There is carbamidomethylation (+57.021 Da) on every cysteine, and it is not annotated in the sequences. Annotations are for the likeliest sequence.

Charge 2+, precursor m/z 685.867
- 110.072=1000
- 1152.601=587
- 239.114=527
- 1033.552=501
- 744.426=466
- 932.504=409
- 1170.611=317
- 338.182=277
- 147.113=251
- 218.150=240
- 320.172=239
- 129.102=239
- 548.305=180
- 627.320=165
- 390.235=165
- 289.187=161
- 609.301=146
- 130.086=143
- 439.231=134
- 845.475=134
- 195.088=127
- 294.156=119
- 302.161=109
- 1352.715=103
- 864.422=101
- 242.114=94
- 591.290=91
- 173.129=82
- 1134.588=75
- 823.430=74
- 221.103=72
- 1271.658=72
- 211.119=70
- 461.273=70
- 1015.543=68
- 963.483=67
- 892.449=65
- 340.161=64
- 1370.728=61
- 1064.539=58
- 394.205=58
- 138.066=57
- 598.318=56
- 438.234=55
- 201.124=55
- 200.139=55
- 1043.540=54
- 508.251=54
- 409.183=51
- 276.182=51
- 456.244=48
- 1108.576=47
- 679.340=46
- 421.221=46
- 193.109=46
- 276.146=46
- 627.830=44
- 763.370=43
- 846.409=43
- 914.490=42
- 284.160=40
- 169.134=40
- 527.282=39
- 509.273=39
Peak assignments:
110.072	imm. H
129.102	y1-H2O
130.086	y1-NH3
147.113	y1
173.129	a2
200.139	y2-H2O
201.124	b2
211.119	int(TH-CO)
218.150	y2
221.103	int(TH-H2O)
239.114	int(TH)
284.160	int(PVS)
289.187	y3
320.172	b3-H2O
338.182	b3
340.161	int(THT)
390.235	y4
421.221	b4-H2O
439.231	b4
456.244	int(PVSAT)
461.273	y5
508.251	b5-H2O
527.282	int(PVSATA)
548.305	y6
609.301	b6-H2O
744.426	y8
823.430	b8
845.475	y9
892.449	b9-H2O
914.490	y10-H2O
932.504	y10
963.483	b10-H2O
1015.543	y11-H2O
1033.552	y11
1064.539	b11-H2O
1152.601	y12-H2O
1170.611	y12
1271.658	y13
1370.728	precursor
Possible sequences: {"VTHTSTPVSATAAK": "99%"}
Molecular formula: C58H99N17O21
Calculated mass: 1369.7201 Da
Bond coverage: 12 of 13
Order not shown by the fragments: P7-V8

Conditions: Species in the dataset: Spodoptera frugiperda and Trichoplusia ni. Conditions of this sample: strain: Sf21; material: cells; extract: tryptic peptides, high pH reversed-phase prefractionated; method: MaxQuant Andromeda peak list, HCD FTMS. Protease used: trypsin. Processing: isotope clusters collapsed and converted to charge 1; other peaks left as measured.